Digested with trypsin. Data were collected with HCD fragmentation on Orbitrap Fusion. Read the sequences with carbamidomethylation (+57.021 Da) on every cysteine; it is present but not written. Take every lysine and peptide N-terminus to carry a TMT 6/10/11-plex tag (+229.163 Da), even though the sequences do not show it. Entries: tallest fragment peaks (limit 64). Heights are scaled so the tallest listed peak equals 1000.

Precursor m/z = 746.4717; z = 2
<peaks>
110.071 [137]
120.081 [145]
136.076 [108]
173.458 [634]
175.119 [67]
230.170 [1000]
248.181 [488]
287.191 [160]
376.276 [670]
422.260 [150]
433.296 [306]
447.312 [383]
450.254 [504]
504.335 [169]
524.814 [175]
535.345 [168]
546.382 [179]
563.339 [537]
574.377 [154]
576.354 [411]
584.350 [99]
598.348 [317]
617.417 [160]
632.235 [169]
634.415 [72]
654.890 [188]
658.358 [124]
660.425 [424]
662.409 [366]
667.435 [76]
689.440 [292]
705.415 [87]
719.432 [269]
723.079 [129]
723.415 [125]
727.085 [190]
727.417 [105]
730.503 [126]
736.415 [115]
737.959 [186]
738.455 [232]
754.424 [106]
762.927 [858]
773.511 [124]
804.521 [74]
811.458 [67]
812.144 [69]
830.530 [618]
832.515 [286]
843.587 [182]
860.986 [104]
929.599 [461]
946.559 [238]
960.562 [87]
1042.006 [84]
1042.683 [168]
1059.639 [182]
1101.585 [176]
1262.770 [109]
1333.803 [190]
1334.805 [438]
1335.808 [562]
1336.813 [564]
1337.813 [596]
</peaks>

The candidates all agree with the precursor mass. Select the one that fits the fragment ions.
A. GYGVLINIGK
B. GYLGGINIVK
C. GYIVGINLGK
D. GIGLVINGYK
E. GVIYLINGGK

The answer is C.

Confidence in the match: 99%
Fragment assignments: 376.276 (y1), 433.296 (y2), 546.382 (y3), 660.425 (y4), 773.511 (y5), 830.530 (y6), 929.599 (y7), 1042.683 (y8), 287.191 (b1), 450.254 (b2), 563.339 (b3), 662.409 (b4), 719.432 (b5), 832.515 (b6), 946.559 (b7), 1059.639 (b8), 422.260 (a2), 535.345 (a3), 634.415 (a4), 804.521 (a6), 737.959 (p-NH3++), 136.076 (immonium Y), 230.170 (cleaved tag), 738.455 (p-NH3++ isotope)